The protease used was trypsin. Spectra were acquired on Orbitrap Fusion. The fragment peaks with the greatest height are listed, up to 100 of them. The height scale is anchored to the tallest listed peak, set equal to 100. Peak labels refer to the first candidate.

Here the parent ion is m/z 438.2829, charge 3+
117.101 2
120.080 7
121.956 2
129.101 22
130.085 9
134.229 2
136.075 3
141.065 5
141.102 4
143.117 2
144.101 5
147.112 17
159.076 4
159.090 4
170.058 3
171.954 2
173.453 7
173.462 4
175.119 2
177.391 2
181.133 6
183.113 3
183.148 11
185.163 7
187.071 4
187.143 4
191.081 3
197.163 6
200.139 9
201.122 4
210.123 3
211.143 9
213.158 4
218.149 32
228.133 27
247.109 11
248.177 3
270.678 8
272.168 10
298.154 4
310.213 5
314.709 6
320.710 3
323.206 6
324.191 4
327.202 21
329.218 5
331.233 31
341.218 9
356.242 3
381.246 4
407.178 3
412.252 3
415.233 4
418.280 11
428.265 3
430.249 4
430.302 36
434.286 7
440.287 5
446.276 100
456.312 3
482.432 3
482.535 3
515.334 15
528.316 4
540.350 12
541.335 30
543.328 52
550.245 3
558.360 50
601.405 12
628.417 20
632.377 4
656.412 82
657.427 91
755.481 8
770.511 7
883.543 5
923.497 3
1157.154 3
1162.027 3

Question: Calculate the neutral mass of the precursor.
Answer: The neutral mass is 1311.827 Da, from (m/z − 1.00728) × 3.

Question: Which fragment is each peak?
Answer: 147.11 [y_1+], 218.15 [y_2+], 331.23 [y_3+], 430.30 [y_4+], 558.36 [y_5+], 657.43 [y_6+], 329.22 [y_6++], 770.51 [y_7+], 434.29 [y_8++], 446.28 [b_4+], 543.33 [b_5+], 272.17 [b_5++], 656.41 [b_6+], 755.48 [b_7+], 883.54 [b_8+], 129.10 [y_1-H2O+], 130.09 [y_1-NH3+], 200.14 [y_2-H2O+], 201.12 [y_2-NH3+], 541.34 [y_5-NH3+], 428.27 [b_4-H2O+], 248.18 [a_2+], 418.28 [a_4+], 515.33 [a_5+], 628.42 [a_6+], 183.15 [internal LP-CO], 185.16 [internal IV-CO], 211.14 [internal LP], 213.16 [internal IV], 228.13 [internal VQ], 310.21 [internal PIV], 327.20 [internal VQV], 341.22 [internal IVQ], 381.25 [internal GLPI], 412.25 [internal QVIA], 415.23 [internal FGLP], 440.29 [internal IVQV], 120.08 [F immonium]

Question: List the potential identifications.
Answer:
1) KFGLPIVQVIAK	confident

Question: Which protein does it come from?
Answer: Leucine--tRNA ligase (leuS, A0ABV2FTY5, Enterocloster citroniae), residues 350 to 361 (not unique: other genes encoding it, 1).

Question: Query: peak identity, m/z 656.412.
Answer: The peak at m/z 656.412 is b_6+: the first 6 residues (KFGLPI), charge 1+.

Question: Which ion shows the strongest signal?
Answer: The m/z 446.276 peak is b_4+, meaning the first 4 residues (KFGL), charge 1+.